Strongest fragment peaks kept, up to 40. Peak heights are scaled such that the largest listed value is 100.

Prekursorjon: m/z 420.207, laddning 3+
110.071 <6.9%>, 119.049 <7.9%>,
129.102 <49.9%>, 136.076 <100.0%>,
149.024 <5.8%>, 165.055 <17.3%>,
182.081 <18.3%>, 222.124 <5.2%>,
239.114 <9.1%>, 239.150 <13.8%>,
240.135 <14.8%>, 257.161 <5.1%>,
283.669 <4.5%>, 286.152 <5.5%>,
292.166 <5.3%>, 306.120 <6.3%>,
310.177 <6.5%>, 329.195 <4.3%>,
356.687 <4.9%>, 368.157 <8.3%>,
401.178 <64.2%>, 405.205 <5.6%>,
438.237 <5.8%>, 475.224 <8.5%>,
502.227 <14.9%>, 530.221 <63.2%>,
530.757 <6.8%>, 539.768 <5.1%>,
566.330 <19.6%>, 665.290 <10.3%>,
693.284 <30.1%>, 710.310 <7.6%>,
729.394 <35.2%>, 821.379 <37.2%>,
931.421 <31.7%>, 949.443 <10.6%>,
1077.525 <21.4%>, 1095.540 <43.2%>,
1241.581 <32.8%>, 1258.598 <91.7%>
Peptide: REDEYKQKY 0.99
PTMs: none
Elemental formula: C55H83N15O19
Calculated mass: 1257.5990 Da
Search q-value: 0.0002
Organism: Homo sapiens
Measured neutral mass: 1257.599 Da
Order not shown by the fragments: R1-E2
Peaks accounted for:
136.076 → imm Y
182.081 → y1
257.161 → int(KQ)
283.669 → y4^2
286.152 → b2
292.166 → y2-18
310.177 → y2
356.687 → y5-17^2
401.178 → b3
438.237 → y3
475.224 → b7^2
502.227 → a4
530.221 → b4
530.757 → b8-17^2
566.330 → y4
665.290 → a5
693.284 → b5
729.394 → y5
821.379 → b6
931.421 → b7-18
949.443 → b7
1077.525 → b8

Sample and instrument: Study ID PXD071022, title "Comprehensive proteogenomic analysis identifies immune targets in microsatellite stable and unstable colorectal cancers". Species sampled: Homo sapiens. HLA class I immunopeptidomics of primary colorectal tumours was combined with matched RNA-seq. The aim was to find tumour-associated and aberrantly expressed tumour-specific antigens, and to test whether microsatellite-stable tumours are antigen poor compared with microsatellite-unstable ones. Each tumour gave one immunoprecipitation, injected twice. Prep note: protease digestion skipped. The data come from Orbitrap Ascend.